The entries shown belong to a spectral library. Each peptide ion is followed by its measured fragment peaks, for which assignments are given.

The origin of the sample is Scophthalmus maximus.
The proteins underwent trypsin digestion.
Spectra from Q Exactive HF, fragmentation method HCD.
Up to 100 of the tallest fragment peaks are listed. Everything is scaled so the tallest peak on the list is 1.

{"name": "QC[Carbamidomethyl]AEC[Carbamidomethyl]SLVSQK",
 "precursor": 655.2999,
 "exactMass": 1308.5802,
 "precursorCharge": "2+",
 "peaks": [[110.07, 0.063], [129.07, 0.135], [129.10, 0.379, "y1-H2O"], [130.09, 0.062, "y1-NH3"], [133.04, 0.055, "immonium C(cam)"], [136.08, 0.070], [146.09, 0.104], [147.11, 0.252, "y1"], [175.12, 0.109], [181.06, 0.034], [184.11, 0.090], [201.09, 0.138, "AE internal"], [205.10, 0.043], [216.10, 0.058, "SQ internal"], [224.10, 0.064], [226.12, 0.046], [228.13, 0.039], [232.11, 0.052], [233.09, 0.043], [243.09, 0.044], [244.07, 0.092], [246.15, 0.068], [252.10, 0.059], [257.16, 0.047, "y2-H2O"], [258.14, 0.072, "y2-NH3"], [261.10, 0.038, "a2"], [270.10, 0.050], [272.07, 0.244, "b2-NH3"], [275.17, 0.061, "y2"], [279.10, 0.103], [281.07, 0.099], [288.20, 0.077], [289.10, 0.096, "b2"], [298.10, 0.225], [343.11, 0.259, "b3-NH3"], [345.18, 0.036, "y3-NH3"], [362.20, 0.553, "y3"], [406.21, 0.039], [445.17, 0.055], [457.73, 0.040], [461.27, 0.164, "y4"], [471.17, 0.049, "b4-H2O"], [472.15, 0.171, "b4-NH3"], [489.18, 0.035, "b4"], [507.27, 0.040], [515.78, 0.087], [546.29, 0.040], [560.19, 0.091], [573.29, 0.086], [574.36, 0.053, "y5"], [575.75, 0.049], [591.27, 0.032, "y10^2"], [602.79, 0.032], [610.19, 0.053], [614.77, 0.044], [615.26, 0.065], [623.28, 0.102], [623.77, 0.172], [628.79, 0.033], [632.18, 0.034, "b5-NH3"], [637.29, 0.067], [638.28, 0.065], [645.85, 0.087], [646.29, 1.000, "p-H2O^2"], [647.28, 0.215], [661.39, 0.254, "y6"], [675.33, 0.116], [676.32, 0.049], [687.35, 0.103], [701.20, 0.035], [719.22, 0.032, "b6-NH3"], [751.35, 0.164], [802.37, 0.046], [803.43, 0.128], [814.29, 0.053], [820.33, 0.043], [821.42, 0.352, "y7"], [831.31, 0.111, "b7-H2O"], [832.33, 0.040], [866.38, 0.069], [869.34, 0.044], [903.45, 0.075], [914.47, 0.032], [930.37, 0.098, "b8-H2O"], [931.50, 0.068], [932.46, 0.091], [933.45, 0.045], [949.45, 0.088], [950.46, 0.267, "y8"], [986.48, 0.034], [1004.48, 0.040], [1013.44, 0.139], [1017.41, 0.046, "b9-H2O"], [1021.50, 0.389, "y9"], [1050.48, 0.043], [1066.52, 0.117], [1076.48, 0.042], [1082.42, 0.102], [1145.49, 0.036], [1181.51, 0.111]]}
Confidence: high, 99%

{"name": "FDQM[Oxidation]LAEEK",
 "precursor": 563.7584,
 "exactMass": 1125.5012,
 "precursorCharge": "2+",
 "peaks": [[110.07, 0.032], [120.08, 1.000, "immonium F"], [129.10, 0.104, "y1-H2O"], [130.09, 0.055, "y1-NH3"], [133.06, 0.018], [136.08, 0.017], [138.06, 0.011], [147.11, 0.111, "y1"], [165.07, 0.014], [175.12, 0.029], [187.11, 0.011], [191.12, 0.057], [195.08, 0.029], [201.09, 0.021, "AE internal"], [217.10, 0.081], [219.11, 0.022], [233.13, 0.015, "M[Oxidation]L-CO internal"], [235.11, 0.176, "a2"], [240.13, 0.028], [244.09, 0.042, "DQ internal"], [258.14, 0.095, "y2-H2O"], [259.07, 0.051], [261.13, 0.017, "M[Oxidation]L internal"], [263.10, 0.147, "b2"], [276.10, 0.020, "QM[Oxidation] internal"], [276.16, 0.143, "y2"], [280.13, 0.016], [290.15, 0.022], [308.17, 0.011], [332.16, 0.019, "M[Oxidation]LA internal"], [344.16, 0.013], [366.15, 0.011], [372.16, 0.038], [373.16, 0.013, "b3-H2O"], [384.23, 0.020], [387.19, 0.071, "y3-H2O"], [391.17, 0.060], [391.71, 0.019], [392.20, 0.030], [404.19, 0.011], [405.20, 0.089, "y3"], [422.21, 0.012], [423.71, 0.106, "y7-H2O^2"], [432.71, 0.051, "y7^2"], [440.71, 0.011], [443.20, 0.033], [450.21, 0.012], [454.21, 0.016], [458.22, 0.027, "y4-H2O"], [460.23, 0.011], [472.70, 0.049], [474.20, 0.012, "b4-CH4SO"], [476.24, 0.203, "y4"], [490.22, 0.027, "y8^2"], [504.21, 0.014, "DQM[Oxidation]L internal"], [514.24, 0.019], [518.26, 0.012], [520.19, 0.011, "b4-H2O"], [522.26, 0.023], [522.75, 0.016], [523.24, 0.022], [531.26, 0.023], [531.76, 0.055, "p-CH4SO^2"], [538.20, 0.058, "b4"], [554.26, 0.039], [575.25, 0.019], [589.32, 0.199, "y5"], [606.26, 0.017], [623.28, 0.017], [632.31, 0.024], [633.29, 0.012], [655.33, 0.014], [658.31, 0.015], [672.35, 0.089, "y6-CH4SO"], [677.32, 0.027], [704.29, 0.015], [718.32, 0.011], [722.32, 0.013, "b6"], [736.35, 0.193, "y6"], [743.35, 0.015], [759.37, 0.016], [760.36, 0.035], [767.44, 0.027], [782.41, 0.018], [783.39, 0.067], [800.42, 0.085, "y7-CH4SO"], [843.41, 0.020], [846.40, 0.032, "y7-H2O"], [847.39, 0.120, "y7-NH3"], [864.41, 0.146, "y7"], [874.40, 0.017], [898.43, 0.015], [907.40, 0.023], [915.44, 0.111, "y8-CH4SO"], [917.42, 0.012], [944.41, 0.017], [961.43, 0.025, "y8-H2O"], [962.42, 0.029, "y8-NH3"], [979.44, 0.231, "y8"], [989.43, 0.024]]}
Confidence: high, 99%

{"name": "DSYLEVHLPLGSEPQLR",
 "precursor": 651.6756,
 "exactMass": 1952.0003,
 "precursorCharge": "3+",
 "peaks": [[110.07, 0.129, "immonium H"], [110.73, 0.040], [120.08, 0.183], [129.10, 0.090], [130.05, 0.044], [136.08, 1.000, "immonium Y"], [147.11, 0.055], [157.06, 0.033], [157.13, 0.040], [175.07, 0.240, "a2"], [175.12, 0.081, "y1"], [183.15, 0.055, "LP-CO internal"], [199.18, 0.111], [200.14, 0.062], [201.12, 0.083, "EV-CO internal"], [203.07, 0.119, "b2"], [211.14, 0.046, "LP internal"], [215.14, 0.030, "LE-CO internal"], [223.15, 0.034, "HL-CO internal"], [225.97, 0.050], [227.18, 0.054], [229.12, 0.038, "EV internal"], [237.13, 0.063, "VH internal"], [243.13, 0.061, "LE internal"], [249.16, 0.045, "YL-CO internal"], [251.15, 0.102, "HL internal"], [257.16, 0.138, "y4^2"], [277.15, 0.042, "YL internal"], [320.13, 0.031], [348.12, 0.220, "b3-H2O"], [348.17, 0.055, "EVH-H2O internal"], [350.22, 0.056, "VHL internal"], [366.13, 0.072, "b3"], [366.18, 0.112, "EVH internal"], [388.71, 0.038], [401.20, 0.034], [451.27, 0.039], [479.26, 0.192, "LEVH internal"], [498.78, 0.094, "y9^2"], [513.31, 0.466, "y4"], [555.31, 0.038], [564.35, 0.045], [592.35, 0.140], [623.85, 0.034, "y11^2"], [624.35, 0.080, "y5-H2O"], [625.32, 0.037], [642.34, 0.117], [643.33, 0.035], [645.65, 0.040], [673.88, 0.035], [716.33, 0.041], [729.39, 0.089, "y6"], [730.36, 0.042], [737.90, 0.099, "y13^2"], [755.41, 0.128], [756.40, 0.080], [756.93, 0.042], [776.40, 0.240], [786.41, 0.363, "y7"], [788.43, 0.038], [794.45, 0.197, "y14^2"], [814.36, 0.044], [844.38, 0.097, "b7"], [845.40, 0.080], [863.39, 0.158], [864.44, 0.035], [875.98, 0.121, "y15^2"], [899.50, 0.094, "y8"], [957.47, 0.125, "b8"], [978.52, 0.060], [996.55, 0.920, "y9"], [1011.53, 0.038], [1075.57, 0.037], [1109.63, 0.160, "y10"], [1246.71, 0.041, "y11"]]}
Confidence: high, 99%

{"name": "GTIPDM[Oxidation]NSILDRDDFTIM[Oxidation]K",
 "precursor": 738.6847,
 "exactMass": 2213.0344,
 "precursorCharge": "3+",
 "peaks": [[110.07, 0.097], [120.08, 0.125, "immonium F"], [129.10, 0.203, "y1-H2O"], [130.09, 0.075, "y1-NH3"], [131.08, 0.052, "a2"], [136.08, 0.271], [141.07, 0.045, "b2-H2O"], [147.11, 0.185, "y1"], [159.08, 0.070, "b2"], [173.13, 0.082], [175.12, 0.083], [184.88, 0.039], [199.18, 0.043], [200.14, 0.047], [201.12, 0.114], [213.09, 0.087], [217.14, 0.093], [225.97, 0.073], [226.16, 0.088], [242.59, 0.045], [254.15, 0.271, "b3-H2O"], [258.15, 0.095], [286.14, 0.053], [294.15, 0.155, "y2"], [298.14, 0.048], [310.18, 0.173], [359.20, 0.058], [411.22, 0.048], [415.18, 0.127], [486.25, 0.038], [487.26, 0.067], [498.22, 0.043], [510.29, 0.157], [514.25, 0.047], [533.29, 0.055], [536.29, 0.058], [592.33, 0.040], [593.34, 0.060], [606.31, 0.065], [621.30, 0.045], [626.97, 0.373], [635.80, 0.051], [637.30, 0.049], [642.29, 0.073], [642.64, 0.073], [644.78, 0.054], [648.30, 1.000, "y16^3"], [648.42, 0.064], [650.36, 0.043], [655.35, 0.088, "y5"], [685.37, 0.059], [686.34, 0.156], [698.87, 0.047], [699.38, 0.054], [720.40, 0.047], [723.37, 0.045], [729.35, 0.050], [732.71, 0.068], [735.40, 0.088], [759.83, 0.083], [768.84, 0.062], [770.37, 0.049, "y6"], [772.90, 0.058], [773.39, 0.088], [785.44, 0.084], [785.93, 0.261], [792.40, 0.049, "y13^2"], [792.88, 0.055], [793.41, 0.129], [825.40, 0.077], [833.92, 0.112], [841.45, 0.098], [849.96, 0.092], [850.45, 0.252], [850.94, 0.210], [859.92, 0.055], [865.91, 0.079, "y14^2"], [891.45, 0.062], [891.94, 0.104], [898.91, 0.051], [899.98, 0.243], [907.95, 0.129], [921.45, 0.097], [923.43, 0.133, "y15^2"], [933.53, 0.231], [939.95, 0.586, "y16-CH4SO^2"], [956.01, 0.072], [962.95, 0.085, "y16-H2O^2"], [963.98, 0.065], [964.50, 0.245], [971.94, 0.672, "y16^2"], [984.93, 0.077], [997.01, 0.063], [1041.50, 0.058, "y8"], [1071.56, 0.057]]}
Confidence: high, 99%

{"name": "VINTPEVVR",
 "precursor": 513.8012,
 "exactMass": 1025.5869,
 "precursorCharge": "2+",
 "peaks": [[110.07, 0.091], [120.08, 0.050], [127.09, 0.033], [129.10, 0.076], [130.06, 0.011], [130.09, 0.030], [133.04, 0.019], [136.08, 0.040], [141.10, 0.013], [143.08, 0.012], [143.12, 0.022], [145.10, 0.014], [147.11, 0.052], [155.08, 0.011], [156.08, 0.017], [159.09, 0.020], [169.10, 0.012], [170.06, 0.210], [170.09, 0.016], [171.08, 0.031], [171.11, 0.030, "TP-CO internal"], [173.09, 0.014], [175.12, 0.072, "y1"], [185.13, 0.015], [185.16, 0.722, "a2"], [185.19, 0.020], [185.20, 0.014], [186.40, 0.010], [188.10, 0.048, "NT-CO internal"], [198.09, 0.015, "NT-H2O internal"], [199.11, 0.011, "TP internal"], [213.10, 0.014], [213.16, 0.213, "b2"], [214.12, 0.011], [216.10, 0.057, "NT internal"], [227.10, 0.015, "PE internal"], [228.14, 0.025, "IN internal"], [241.10, 0.018], [294.15, 0.010], [300.18, 0.041, "y5^2"], [307.14, 0.018], [327.20, 0.064, "b3"], [328.19, 0.012], [329.18, 0.013, "INT internal"], [341.70, 0.018, "y6-H2O^2"], [350.15, 0.011], [350.70, 0.015, "y6^2"], [351.21, 0.012], [369.23, 0.029], [373.26, 0.029, "y3"], [383.23, 0.011], [388.84, 0.012], [394.17, 0.043], [398.72, 0.070, "y7-H2O^2"], [399.71, 0.011], [403.17, 0.019], [428.25, 0.027, "b4"], [436.72, 0.013], [455.26, 0.024, "y8-H2O^2"], [482.31, 0.023], [483.24, 0.013], [502.30, 0.027, "y4"], [504.80, 0.024, "p-H2O^2"], [507.90, 0.012], [523.22, 0.034], [524.23, 0.012], [527.23, 0.017], [542.76, 0.036], [582.33, 0.016, "y5-NH3"], [591.27, 0.013], [595.34, 0.026], [599.35, 0.395, "y5"], [599.48, 0.022], [622.28, 0.063], [623.30, 0.018], [628.34, 0.034], [656.38, 0.015], [674.29, 0.014], [685.83, 0.016], [699.38, 0.049], [700.40, 0.147, "y6"], [733.38, 0.012], [735.37, 0.026], [757.37, 0.025], [758.36, 0.016], [770.42, 0.019], [796.43, 0.133, "y7-H2O"], [797.42, 0.101, "y7-NH3"], [814.44, 1.000, "y7"], [856.43, 0.018], [871.45, 0.022], [872.44, 0.034], [910.50, 0.018, "y8-NH3"], [913.47, 0.029], [927.52, 0.055, "y8"]]}
Confidence: high, 99%